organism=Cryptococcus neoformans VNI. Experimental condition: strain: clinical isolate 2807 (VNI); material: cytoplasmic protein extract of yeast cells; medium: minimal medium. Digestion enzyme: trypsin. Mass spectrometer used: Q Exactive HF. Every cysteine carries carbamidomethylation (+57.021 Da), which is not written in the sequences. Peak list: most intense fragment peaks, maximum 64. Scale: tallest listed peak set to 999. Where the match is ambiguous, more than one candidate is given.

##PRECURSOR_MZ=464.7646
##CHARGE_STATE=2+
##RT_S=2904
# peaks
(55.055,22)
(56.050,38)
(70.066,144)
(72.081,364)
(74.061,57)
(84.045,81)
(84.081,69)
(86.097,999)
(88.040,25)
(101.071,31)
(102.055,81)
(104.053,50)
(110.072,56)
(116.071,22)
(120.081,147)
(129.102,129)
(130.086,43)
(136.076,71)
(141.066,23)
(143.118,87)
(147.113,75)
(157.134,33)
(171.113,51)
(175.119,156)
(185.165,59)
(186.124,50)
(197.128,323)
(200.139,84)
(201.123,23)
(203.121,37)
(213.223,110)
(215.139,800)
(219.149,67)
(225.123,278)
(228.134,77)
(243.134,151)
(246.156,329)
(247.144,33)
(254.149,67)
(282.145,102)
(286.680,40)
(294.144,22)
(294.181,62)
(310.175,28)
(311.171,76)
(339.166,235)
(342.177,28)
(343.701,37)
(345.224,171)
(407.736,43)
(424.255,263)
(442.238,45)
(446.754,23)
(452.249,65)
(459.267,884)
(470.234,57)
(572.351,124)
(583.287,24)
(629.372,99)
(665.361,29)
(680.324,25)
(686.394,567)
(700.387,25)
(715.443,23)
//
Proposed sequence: ELGGINVAR
P(correct): 99%
PTMs: none | Elemental formula: C39H69N13O13 | Matched intensity: 71% | Protein match: NADH dehydrogenase (Ubiquinone) 1 beta subcomplex 8 (CNAG_00329, J9VEL3) | Position in protein: 144-152 | Taxon: Cryptococcus neoformans | Observed mass: 927.515 Da
Fragment annotation: 175.119 (y1), 246.156 (y2), 345.224 (y3), 459.267 (y4), 572.351 (y5), 286.680 (y5^2), 629.372 (y6), 686.394 (y7), 343.701 (y7^2), 243.134 (b2), 442.238 (y4-NH3), 225.123 (b2-H2O), 282.145 (b3-H2O), 339.166 (b4-H2O), 452.249 (b5-H2O), 665.361 (b7-H2O), 102.055 (a1), 215.139 (a2), 143.118 (int(LG-CO)), 171.113 (int(LG)), 200.139 (int(IN-CO)), 228.134 (int(IN)), 342.177 (int(GGIN)), 72.081 (imm. V), 84.045 (imm. E-H2O), 86.097 (imm. L/I)